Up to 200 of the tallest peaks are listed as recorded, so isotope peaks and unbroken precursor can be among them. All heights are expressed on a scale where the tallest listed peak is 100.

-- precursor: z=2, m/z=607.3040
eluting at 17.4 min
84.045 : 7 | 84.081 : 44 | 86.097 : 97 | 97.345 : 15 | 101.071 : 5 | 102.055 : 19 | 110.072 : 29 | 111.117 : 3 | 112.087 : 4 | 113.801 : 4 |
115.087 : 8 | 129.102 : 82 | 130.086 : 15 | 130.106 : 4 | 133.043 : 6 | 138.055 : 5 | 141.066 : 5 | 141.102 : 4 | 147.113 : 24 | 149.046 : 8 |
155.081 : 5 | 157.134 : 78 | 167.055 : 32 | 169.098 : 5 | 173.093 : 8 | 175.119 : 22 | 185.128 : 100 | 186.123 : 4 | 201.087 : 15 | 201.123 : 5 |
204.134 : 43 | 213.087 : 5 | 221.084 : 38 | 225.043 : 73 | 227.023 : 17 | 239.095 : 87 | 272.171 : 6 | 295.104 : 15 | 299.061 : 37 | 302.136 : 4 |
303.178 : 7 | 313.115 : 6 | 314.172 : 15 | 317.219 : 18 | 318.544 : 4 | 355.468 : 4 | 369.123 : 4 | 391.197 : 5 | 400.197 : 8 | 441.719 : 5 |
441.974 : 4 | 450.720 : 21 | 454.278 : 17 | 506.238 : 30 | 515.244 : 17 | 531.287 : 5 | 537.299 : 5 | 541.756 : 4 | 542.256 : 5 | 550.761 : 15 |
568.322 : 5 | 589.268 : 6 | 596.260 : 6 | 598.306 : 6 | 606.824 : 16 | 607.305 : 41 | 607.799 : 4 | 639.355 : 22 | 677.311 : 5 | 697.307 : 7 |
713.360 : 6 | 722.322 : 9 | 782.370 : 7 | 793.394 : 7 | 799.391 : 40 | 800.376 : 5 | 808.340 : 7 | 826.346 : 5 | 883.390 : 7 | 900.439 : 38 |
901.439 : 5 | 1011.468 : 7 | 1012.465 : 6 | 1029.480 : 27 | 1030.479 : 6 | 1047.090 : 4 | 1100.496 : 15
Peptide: LAETC[Carbamidomethyl]ANHLGK - very strong
Intensity explained: 62%; Cleavages seen: 10 of 10
Fragment ions:
| m/z | ion |
|---|---|
| 147.113 | y1 |
| 204.134 | y2 |
| 317.219 | y3 |
| 454.278 | y4 |
| 568.322 | y5 |
| 639.355 | y6 |
| 799.391 | y7 |
| 400.197 | y7++ |
| 900.439 | y8 |
| 450.720 | y8++ |
| 1029.480 | y9 |
| 515.244 | y9++ |
| 550.761 | y10++ |
| 185.128 | b2 |
| 314.172 | b3 |
| 129.102 | y1-H2O |
| 130.086 | y1-NH3 |
| 186.123 | y2-H2O |
| 782.370 | y7-NH3 |
| 441.719 | y8-H2O++ |
| 1011.468 | y9-H2O |
| 506.238 | y9-H2O++ |
| 541.756 | y10-H2O++ |
| 157.134 | a2 |
| 607.305 | precursor++ |
| 173.093 | int AE-CO |
| 201.087 | int AE |
| 302.136 | int AET |
| 84.045 | immonium E-H2O |
| 84.081 | immonium K-NH3 |
| 86.097 | immonium L/I |
| 102.055 | immonium E |
| 110.072 | immonium H |
| 133.043 | immonium C(cam) |
| 130.106 | y1-H2O iso1 |
| 542.256 | y10-H2O++ iso1 |
| 901.439 | y8 iso1 |
| 1012.465 | y9-H2O iso1 |
| 1030.479 | y9 iso1 |

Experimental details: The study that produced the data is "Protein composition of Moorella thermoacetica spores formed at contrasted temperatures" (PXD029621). This one is from Moorella thermoacetica ATCC 39073. The study asks how sporulation temperature affects the structure and protein composition of Moorella thermoacetica spores. Spores were produced at the optimal (55 °C) or low-limit (45 °C) temperature, and total spore protein extracts were compared by label-free shotgun proteomics on three biological replicates per temperature. Sample conditions: strain: ATCC 39073; material: spores; treatment: sporulation at 55 °C; medium: meat liver agar; extract: total spore protein extract. Cleaved with trypsin. Peptides were fragmented with HCD and the spectra were recorded on Exactive Plus.